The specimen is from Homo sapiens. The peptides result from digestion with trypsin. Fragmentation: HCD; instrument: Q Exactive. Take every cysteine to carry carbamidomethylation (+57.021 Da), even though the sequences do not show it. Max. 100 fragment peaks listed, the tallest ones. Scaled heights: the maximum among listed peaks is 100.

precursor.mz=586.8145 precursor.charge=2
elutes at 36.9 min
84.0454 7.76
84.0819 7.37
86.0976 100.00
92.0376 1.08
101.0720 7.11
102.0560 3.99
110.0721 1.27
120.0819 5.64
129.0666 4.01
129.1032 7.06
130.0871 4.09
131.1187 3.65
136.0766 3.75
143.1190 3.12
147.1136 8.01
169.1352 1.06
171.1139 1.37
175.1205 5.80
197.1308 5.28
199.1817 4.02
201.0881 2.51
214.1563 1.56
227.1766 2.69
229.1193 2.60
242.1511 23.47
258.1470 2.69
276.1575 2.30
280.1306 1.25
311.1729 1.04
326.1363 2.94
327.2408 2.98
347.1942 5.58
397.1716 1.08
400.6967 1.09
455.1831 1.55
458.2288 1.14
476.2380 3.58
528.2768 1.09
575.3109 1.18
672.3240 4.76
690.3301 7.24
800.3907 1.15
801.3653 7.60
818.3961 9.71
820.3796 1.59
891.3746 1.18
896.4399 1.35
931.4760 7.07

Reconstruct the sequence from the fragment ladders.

The precursor sits at m/z 586.8145 with charge 2+, so the neutral mass is 1171.614 Da.

We read the y series from the C-terminus, starting from water plus a proton (19.018):
y1 147.1136: +128.0958 = K
y2 276.1575: +129.0439 = E
y3 347.1942: +71.0367 = A
y4 476.2380: +129.0438 = E
y5 575.3109: +99.0729 = V
y6 690.3301: +115.0192 = a gap consistent with D
y7 818.3961: +128.0660 = Q
y8 931.4760: +113.0799 = L/I
MH+ exceeds the last y ion by 241.15, corresponding to a gap, perhaps L/I + Q

Beginning at a proton (1.007), read the b ions from the N-terminus:
b ion 129.0666: +128.0593 = a gap, perhaps Q, or A + G
b ion 242.1511: +113.0845 = L/I

That gives {128.0593}LLQ{115.0192}VEAEK; these steps do not settle the rest. I and L are not distinguished.

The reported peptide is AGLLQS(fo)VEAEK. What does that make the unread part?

- AG: calculated 128.059, observed 128.0593
- S(fo): calculated 115.027, observed 115.0192
Total: 1171.608 Da calculated, 1171.614 Da from the precursor.

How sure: 0.90
Assignments: y1 (147.1136) | y2 (276.1575) | y3 (347.1942) | y4 (476.2380) | y5 (575.3109) | y6 (690.3301) | y7 (818.3961) | y8 (931.4760) | b2 (129.0666) | b3 (242.1511) | y1-H2O (129.1032) | y1-NH3 (130.0871) | y2-H2O (258.1470) | y4-H2O (458.2288) | y6-H2O (672.3240) | y7-H2O (800.3907) | y7-NH3 (801.3653) | y7-H2O²⁺ (400.6967) | a2 (101.0720) | a3 (214.1563) | int GL-CO (143.1190) | int GL (171.1139) | int LL-CO (199.1817) | int EA (201.0881) | int LL (227.1766) | int VE (229.1193) | imm(E-H2O) (84.0454) | imm(K-NH3) (84.0819) | imm(L/I) (86.0976) | imm(E) (102.0560)